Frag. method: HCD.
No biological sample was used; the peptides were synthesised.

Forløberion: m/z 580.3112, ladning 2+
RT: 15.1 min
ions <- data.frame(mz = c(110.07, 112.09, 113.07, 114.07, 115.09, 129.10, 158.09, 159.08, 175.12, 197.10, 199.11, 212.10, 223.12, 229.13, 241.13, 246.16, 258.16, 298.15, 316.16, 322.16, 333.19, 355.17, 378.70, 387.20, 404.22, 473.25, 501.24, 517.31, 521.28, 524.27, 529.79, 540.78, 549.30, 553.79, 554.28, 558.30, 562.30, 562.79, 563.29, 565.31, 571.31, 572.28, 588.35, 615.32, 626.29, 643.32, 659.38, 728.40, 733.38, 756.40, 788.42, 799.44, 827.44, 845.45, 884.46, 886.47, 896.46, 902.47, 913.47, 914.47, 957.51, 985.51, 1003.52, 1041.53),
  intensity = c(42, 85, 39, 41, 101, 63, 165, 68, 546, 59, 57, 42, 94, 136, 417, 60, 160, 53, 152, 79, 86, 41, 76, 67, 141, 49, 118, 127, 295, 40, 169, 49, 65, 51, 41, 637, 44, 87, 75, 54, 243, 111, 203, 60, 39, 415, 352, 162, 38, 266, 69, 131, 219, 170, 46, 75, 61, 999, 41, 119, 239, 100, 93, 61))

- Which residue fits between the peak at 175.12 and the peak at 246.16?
  The two peaks differ by 71.04; this matches alanine (A), residue mass 71.04.

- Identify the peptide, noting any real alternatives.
  #1 TRGGEAALASAR | 99%

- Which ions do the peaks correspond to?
  902.47 y10, 175.12 y1, 241.13 b2-NH3, 643.32 b7, 659.38 y7, 521.28 y11-NH3++, 756.40 b8, 571.31 p-H2O++, 957.51 a11, 827.44 b9, 588.35 y6, 845.45 y9, 529.79 y11++, 158.09 y1-NH3, 728.40 a8, 258.16 b2, 316.16 y3-NH3, 404.22 y4, 229.13 y2-NH3, 799.44 a9, 517.31 y5, 914.47 b10, 501.24 b5, 985.51 b11, 333.19 y3, 112.09 immonium R-NH3, 322.16 b7++, 378.70 b8++, 886.47 a10, 788.42 y8, 159.08 int(AS), 387.20 y4-NH3, 896.46 b10-H2O, 1041.53 y11-NH3, 246.16 y2, 615.32 a7, 298.15 b3-NH3, 473.25 a5, 884.46 y10-H2O, 355.17 b4-NH3, 626.29 b7-NH3

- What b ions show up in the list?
  b2, b5, b7, b8, b9, b10 and b11.

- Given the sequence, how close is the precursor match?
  -2.3 ppm, based on a calculated m/z of 580.3125.

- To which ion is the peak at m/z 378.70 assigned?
  m/z 378.70 is assigned as b8++, that is, the first 8 residues (TRGGEAAL), charge 2+.